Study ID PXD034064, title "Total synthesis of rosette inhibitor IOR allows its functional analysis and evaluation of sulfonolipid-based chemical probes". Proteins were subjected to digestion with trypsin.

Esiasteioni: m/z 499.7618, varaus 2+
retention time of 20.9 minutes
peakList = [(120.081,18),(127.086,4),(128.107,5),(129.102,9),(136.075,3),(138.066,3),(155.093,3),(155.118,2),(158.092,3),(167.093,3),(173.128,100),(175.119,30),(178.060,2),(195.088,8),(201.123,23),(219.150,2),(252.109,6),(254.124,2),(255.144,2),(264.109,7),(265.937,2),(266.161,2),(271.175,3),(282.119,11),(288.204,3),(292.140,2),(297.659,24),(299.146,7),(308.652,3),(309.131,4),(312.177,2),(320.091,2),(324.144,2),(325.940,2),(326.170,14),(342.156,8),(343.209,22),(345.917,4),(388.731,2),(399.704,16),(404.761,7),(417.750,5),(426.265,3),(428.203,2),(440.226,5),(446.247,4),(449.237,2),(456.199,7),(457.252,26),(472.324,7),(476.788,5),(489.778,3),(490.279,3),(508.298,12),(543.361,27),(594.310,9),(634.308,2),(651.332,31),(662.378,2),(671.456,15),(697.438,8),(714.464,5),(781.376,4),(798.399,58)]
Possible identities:
1. TVFGHNPAR, 0.99
Modifications: none
Precursor error: -0.3 ppm
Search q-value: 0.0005
Protein: Glutamine synthetase (glnA, A0A918PZ59)
Protein positions: 225-233
Observed mass: 997.509 Da
Residues whose order the peaks leave open: P7-A8
Assignments:
immonium F	120.081
y1-17	158.092
int GH-28	167.093
a2	173.128
y1	175.119
int GH	195.088
b2	201.123
int HN	252.109
y5^2	297.659
int GHN	309.131
y6^2	326.170
int FGH	342.156
y3	343.209
y7^2	399.704
y4-17	440.226
y8^2	449.237
int FGHN	456.199
y4	457.252
y5	594.310
y6-17	634.308
y6	651.332
y7-17	781.376
y7	798.399